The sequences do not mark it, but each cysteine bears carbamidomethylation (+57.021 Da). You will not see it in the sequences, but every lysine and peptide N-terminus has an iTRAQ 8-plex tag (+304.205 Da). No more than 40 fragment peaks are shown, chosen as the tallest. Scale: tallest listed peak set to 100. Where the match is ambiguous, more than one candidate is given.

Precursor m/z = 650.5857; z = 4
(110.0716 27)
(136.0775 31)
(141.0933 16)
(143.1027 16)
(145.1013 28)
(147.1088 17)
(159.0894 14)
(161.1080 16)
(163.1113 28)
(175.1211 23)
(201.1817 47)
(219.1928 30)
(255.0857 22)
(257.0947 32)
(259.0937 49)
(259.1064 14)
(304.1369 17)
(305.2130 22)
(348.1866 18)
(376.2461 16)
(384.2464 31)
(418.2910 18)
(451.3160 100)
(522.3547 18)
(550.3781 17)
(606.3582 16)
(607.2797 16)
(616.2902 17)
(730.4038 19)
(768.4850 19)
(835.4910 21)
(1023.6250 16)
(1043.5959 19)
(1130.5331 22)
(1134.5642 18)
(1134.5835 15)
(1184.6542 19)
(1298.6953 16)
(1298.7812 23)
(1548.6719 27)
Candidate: HQQDMGETMGELGLAFVK, 90%
PTMs: only the fixed ones
Formula: C99[13C]14H183N29[15N]2O34S2
Matched intensity: 28%
Bond coverage: 6 of 17
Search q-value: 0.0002
Measured neutral mass: 2598.314 Da
Order taken from the database: H1-E7, M9-E11, L12-L14, A15-F16
Peak annotations: y(1) = 451.3160 | imm H = 110.0716 | b(11) = 1548.6719 | intact tag = 305.2130 | b(7) = 1130.5331 | y(4) = 768.4850 | y(2) = 550.3781 | b(8)++ = 616.2902 | b(8)-H2O++ = 607.2797

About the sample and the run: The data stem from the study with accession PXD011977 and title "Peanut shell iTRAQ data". Material from Arachis hypogaea was analysed. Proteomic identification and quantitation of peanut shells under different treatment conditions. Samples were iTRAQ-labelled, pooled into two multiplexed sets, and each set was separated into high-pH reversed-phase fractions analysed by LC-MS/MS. Sample details: run type: fraction series; material: shell; extract: high-pH reversed-phase peptide fraction; itraq channels: mixed treatment conditions. Digestion of the proteins employed trypsin. Instrument of acquisition: TripleTOF 5600.